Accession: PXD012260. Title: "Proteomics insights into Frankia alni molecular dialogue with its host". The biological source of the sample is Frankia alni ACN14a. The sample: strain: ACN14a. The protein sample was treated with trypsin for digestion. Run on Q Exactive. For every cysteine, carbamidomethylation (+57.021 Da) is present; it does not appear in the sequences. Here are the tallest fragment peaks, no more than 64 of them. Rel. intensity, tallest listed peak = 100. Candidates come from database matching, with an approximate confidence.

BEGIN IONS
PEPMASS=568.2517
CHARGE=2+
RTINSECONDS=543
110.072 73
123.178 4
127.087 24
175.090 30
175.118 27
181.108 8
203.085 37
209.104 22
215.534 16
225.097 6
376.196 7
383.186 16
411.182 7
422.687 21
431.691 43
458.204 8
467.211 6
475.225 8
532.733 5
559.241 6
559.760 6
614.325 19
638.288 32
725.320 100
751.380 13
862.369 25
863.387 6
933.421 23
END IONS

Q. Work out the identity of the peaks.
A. y1 +R = 175.12, y4 +GNE = 475.23, y5 +Y = 638.29, y6 +S = 725.32, y7 +H = 862.37, y7++ = 431.69, y8 +A = 933.42, y8++ = 467.21, y9++ +M = 532.73, b2 +AM = 203.09, b4 +AH = 411.18, y4-NH3 = 458.20, y7-H2O++ = 422.69, a2 = 175.09, a4 = 383.19, precursor-H2O++ = 559.24, AH-CO internal = 181.11, AH internal = 209.10, HS internal = 225.10, immonium H = 110.07

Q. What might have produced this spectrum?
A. AMAHSYGNER
Estimated probability: 0.99

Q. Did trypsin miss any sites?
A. None.

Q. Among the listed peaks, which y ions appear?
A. y1, y4, y5, y6, y7, y8 and y9.

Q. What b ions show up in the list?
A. b2 and b4.

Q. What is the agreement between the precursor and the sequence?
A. Calculated m/z 568.2511 implies an error of +1.1 ppm.